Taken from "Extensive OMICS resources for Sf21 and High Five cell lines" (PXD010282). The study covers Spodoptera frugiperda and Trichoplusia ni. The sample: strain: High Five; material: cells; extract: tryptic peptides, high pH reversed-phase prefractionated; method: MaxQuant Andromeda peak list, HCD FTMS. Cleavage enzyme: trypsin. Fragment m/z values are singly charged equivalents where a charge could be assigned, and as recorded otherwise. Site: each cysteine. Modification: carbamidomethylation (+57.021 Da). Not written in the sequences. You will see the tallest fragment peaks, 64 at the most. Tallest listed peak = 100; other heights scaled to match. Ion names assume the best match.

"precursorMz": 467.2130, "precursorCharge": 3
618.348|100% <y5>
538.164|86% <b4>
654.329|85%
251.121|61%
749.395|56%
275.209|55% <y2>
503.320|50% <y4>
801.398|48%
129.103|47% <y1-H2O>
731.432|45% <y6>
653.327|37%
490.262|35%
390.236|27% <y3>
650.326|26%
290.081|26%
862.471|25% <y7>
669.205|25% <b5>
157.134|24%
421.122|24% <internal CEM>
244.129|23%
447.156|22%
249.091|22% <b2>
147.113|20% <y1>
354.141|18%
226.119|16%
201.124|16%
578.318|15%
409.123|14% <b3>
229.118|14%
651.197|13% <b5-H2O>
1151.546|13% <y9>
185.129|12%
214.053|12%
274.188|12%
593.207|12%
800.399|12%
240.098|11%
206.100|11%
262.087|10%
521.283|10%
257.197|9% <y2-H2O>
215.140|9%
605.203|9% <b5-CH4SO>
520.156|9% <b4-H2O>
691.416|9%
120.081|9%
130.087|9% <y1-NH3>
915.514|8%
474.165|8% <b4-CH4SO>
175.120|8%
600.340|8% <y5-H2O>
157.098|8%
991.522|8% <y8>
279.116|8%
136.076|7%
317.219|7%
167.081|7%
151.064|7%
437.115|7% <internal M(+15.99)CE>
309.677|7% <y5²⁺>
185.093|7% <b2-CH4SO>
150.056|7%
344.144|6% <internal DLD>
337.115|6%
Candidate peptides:
1. TM(+15.99)CEMLDLDKK (confidence 99%)
Modifications: oxidation on M2 | Theoretical neutral mass: 1398.6193 Da | Mass error: -1.5 ppm | Bonds covered: 9 of 10 | Measured neutral mass: 1398.617 Da